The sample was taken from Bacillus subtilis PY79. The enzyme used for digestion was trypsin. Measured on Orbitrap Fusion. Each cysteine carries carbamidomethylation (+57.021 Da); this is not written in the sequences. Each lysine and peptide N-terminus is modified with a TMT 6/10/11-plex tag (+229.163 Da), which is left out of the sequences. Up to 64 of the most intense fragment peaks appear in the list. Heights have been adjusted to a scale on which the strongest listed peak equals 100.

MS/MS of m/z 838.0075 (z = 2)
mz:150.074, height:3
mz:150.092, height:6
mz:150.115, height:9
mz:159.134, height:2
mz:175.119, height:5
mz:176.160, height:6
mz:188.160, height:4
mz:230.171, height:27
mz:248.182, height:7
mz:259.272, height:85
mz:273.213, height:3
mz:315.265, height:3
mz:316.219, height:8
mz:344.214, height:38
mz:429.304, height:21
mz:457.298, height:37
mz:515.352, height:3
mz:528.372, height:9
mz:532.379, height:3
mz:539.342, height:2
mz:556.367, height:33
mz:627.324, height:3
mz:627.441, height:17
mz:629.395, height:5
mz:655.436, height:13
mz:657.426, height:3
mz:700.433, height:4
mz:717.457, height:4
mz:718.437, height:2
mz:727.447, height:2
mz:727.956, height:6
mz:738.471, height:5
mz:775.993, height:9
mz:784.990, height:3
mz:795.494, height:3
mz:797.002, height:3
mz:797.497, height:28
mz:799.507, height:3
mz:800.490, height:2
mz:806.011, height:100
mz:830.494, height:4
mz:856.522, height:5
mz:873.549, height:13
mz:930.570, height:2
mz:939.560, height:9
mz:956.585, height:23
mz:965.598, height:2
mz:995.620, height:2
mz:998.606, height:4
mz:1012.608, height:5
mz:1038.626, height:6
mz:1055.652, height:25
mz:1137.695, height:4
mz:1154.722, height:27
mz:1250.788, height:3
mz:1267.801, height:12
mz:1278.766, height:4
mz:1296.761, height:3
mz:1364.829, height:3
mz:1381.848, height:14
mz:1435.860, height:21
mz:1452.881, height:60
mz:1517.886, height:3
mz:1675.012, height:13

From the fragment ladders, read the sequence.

For precursor m/z 838.0075 and charge 2+: neutral mass 1674.000 Da.

y ions read from the C-terminal end; the starting point is water plus a proton (19.018):
y1 175.119: +156.101 = R
y2 532.379: +357.260 = K(+229.16)
y4 717.457: +185.078 = a gap consistent with A + N, or G + Q
y ion 873.549: +156.092 = a gap consistent with R, or G + V
The last y ion falls 801.46 short of MH+, which corresponds to an unread stretch

Start at 1.007 (a proton) and follow the b series from the N-terminus:
b1 344.214: +343.207 = N with the terminal +229.16
b2 457.298: +113.084 = L/I
b3 556.367: +99.069 = V
b4 655.436: +99.069 = V

b 655.436 plus y 873.549 differs from the neutral mass plus two protons by 147.03 = M(+15.99)

So far the sequence reads NLVVM[Oxidation][156.092 Da][185.078 Da]KR, with masses in place of the unread parts. Leu and Ile weigh the same, so both are written L.

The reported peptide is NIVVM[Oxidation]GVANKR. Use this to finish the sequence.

The gap of 156.092 is GV, calculated 156.090.
The gap of 185.078 is AN, calculated 185.080.
Calculated mass 1674.002 Da; observed 1674.000 Da.

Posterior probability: 0.99
Assigned peaks: y1 at 175.119; cleaved tag at 230.171; a1 at 316.219; b1 at 344.214; a2 at 429.304; b2 at 457.298; y2-NH3 at 515.352; a3 at 528.372; y2 at 532.379; b3-NH3 at 539.342; b3 at 556.367; a4 at 627.441; y3-NH3 at 629.395; b4 at 655.436; y4-NH3 at 700.433; y4 at 717.457; b5-CH4SO at 738.471; b6-CH4SO at 795.494; y5-NH3 at 799.507; p-CH4SO^2 at 806.011; y6-NH3 at 856.522; y6 at 873.549; y7-CH4SO at 956.585; b8-CH4SO at 965.598; y8-CH4SO at 1055.652; y9-CH4SO at 1154.722; y10-CH4SO at 1267.801; p at 1675.012